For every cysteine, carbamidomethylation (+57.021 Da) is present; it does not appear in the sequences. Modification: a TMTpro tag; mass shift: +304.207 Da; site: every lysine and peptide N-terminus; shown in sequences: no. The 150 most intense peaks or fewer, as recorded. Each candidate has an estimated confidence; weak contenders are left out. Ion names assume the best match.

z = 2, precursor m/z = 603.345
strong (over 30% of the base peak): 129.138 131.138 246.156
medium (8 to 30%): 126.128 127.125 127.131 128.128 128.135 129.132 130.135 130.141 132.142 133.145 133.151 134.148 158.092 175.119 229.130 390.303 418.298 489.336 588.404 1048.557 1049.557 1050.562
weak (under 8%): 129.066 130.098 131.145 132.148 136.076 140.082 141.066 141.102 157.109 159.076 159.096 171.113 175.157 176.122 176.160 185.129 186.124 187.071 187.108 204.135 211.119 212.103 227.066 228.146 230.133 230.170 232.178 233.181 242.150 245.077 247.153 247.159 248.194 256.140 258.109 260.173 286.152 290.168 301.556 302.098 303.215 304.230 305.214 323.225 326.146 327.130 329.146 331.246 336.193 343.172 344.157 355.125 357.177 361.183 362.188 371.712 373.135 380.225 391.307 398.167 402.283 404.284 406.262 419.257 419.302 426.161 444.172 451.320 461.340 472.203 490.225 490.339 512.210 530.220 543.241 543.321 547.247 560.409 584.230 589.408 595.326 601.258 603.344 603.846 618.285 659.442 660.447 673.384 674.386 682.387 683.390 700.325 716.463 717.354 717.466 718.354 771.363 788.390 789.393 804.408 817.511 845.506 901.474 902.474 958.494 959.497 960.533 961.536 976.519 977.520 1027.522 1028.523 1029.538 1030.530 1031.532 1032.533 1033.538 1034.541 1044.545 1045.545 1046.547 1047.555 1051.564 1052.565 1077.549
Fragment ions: 175.119 (y1 +R), 246.156 (y2 +A), 361.183 (y3 +D), 490.225 (y4 +E), 547.247 (y5 +G), 618.285 (y6 +A), 717.354 (y7 +V), 788.390 (y8 +A), 418.298 (b1 +L), 489.336 (b2 +A), 588.404 (b3 +V), 659.442 (b4 +A), 716.463 (b5 +G), 845.506 (b6 +E), 960.533 (b7 +D), 157.109 (y1-H2O), 158.092 (y1-NH3), 228.146 (y2-H2O), 229.130 (y2-NH3), 343.172 (y3-H2O), 344.157 (y3-NH3), 530.220 (y5-NH3), 601.258 (y6-NH3), 700.325 (y7-NH3), 771.363 (y8-NH3), 390.303 (a1), 461.340 (a2), 560.409 (a3), 817.511 (a6), 603.344 (prec^2), 129.066 (internal AG), 159.076 (internal GE-CO), 171.113 (internal AV), 187.071 (internal GE), 227.066 (internal ED-H2O), 242.150 (internal AVA), 245.077 (internal ED), 258.109 (internal AGE), 302.098 (internal GED), 357.177 (internal VAGE), 373.135 (internal AGED), 305.214 (tag ion), 126.128 (reporter ion), 127.125 (reporter ion), 127.131 (reporter ion), 128.128 (reporter ion), 128.135 (reporter ion), 129.132 (reporter ion), 129.138 (reporter ion), 130.135 (reporter ion), 130.141 (reporter ion), 131.138 (reporter ion), 131.145 (reporter ion), 132.142 (reporter ion), 132.148 (reporter ion), 133.145 (reporter ion), 133.151 (reporter ion), 134.148 (reporter ion), 159.096 (y1-NH3+i), 176.122 (y1+i), 230.133 (y2-NH3+i), 247.159 (y2+i), 362.188 (y3+i), 391.307 (a1+i), 419.302 (b1+i), 490.339 (b2+i), 589.408 (b3+i), 603.846 (prec^2+i), 660.447 (b4+i), 717.466 (b5+i), 718.354 (y7+i), 789.393 (y8+i), 961.536 (b7+i)
ID: LAVAGEDAR (confidence 99%)
Elemental formula: C45[13C]7H89N13[15N]2O17; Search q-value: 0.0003; Measured neutral mass: 1204.675 Da; Order not fixed by the main ion series: none

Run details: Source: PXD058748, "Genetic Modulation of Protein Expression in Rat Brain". The sample was prepared from Rattus norvegicus. Experimental condition: material: whole brain. The protease here was trypsin. Instrument used: Orbitrap Fusion. Fragmentation used: HCD.